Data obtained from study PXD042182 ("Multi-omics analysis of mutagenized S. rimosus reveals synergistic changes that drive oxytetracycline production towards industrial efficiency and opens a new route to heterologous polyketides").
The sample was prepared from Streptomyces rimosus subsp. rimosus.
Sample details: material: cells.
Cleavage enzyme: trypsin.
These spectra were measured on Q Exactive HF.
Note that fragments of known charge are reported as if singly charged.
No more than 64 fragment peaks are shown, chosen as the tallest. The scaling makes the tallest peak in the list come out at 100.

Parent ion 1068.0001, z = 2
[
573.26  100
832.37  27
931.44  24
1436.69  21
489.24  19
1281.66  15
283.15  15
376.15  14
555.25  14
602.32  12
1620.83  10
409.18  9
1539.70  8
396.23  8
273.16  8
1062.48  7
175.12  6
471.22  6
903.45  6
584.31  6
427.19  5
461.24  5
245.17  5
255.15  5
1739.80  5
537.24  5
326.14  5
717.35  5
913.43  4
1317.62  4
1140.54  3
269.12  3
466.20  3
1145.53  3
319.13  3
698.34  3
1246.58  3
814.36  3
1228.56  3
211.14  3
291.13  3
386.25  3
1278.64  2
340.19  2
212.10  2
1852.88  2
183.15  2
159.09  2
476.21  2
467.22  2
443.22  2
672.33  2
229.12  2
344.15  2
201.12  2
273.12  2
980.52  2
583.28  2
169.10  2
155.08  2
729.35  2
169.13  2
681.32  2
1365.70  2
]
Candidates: {"[+26.0157]-EYGLIDDVMTTAAGVPGGGGTGA": "very likely, 90%"}
Mods: an acetaldehyde adduct on the N-terminus
Monoisotopic mass: 2133.9888 Da
Error: -1.5 ppm
From protein: ATP-dependent Clp protease proteolytic subunit (clpP1, A0ABY3Z778)
Protein positions: 182-204
Fragment assignments:
476.21 → y7
573.26 → y8 +P
672.33 → y9 +V
729.35 → y10 +G
319.13 → b2 +[+26.0157]-EY
376.15 → b3 +G
489.24 → b4 +L
602.32 → b5 +I
717.35 → b6 +D
832.37 → b7 +D
931.44 → b8 +V
1062.48 → b9 +M
555.25 → y8-H2O
471.22 → b4-H2O
584.31 → b5-H2O
814.36 → b7-H2O
913.43 → b8-H2O
1145.53 → b10-H2O
1246.58 → b11-H2O
291.13 → a2
461.24 → a4
903.45 → a8
155.08 → internal PG
212.10 → internal PGG
269.12 → internal PGGG
273.12 → internal GGGT
326.14 → internal PGGGG
427.19 → internal PGGGGT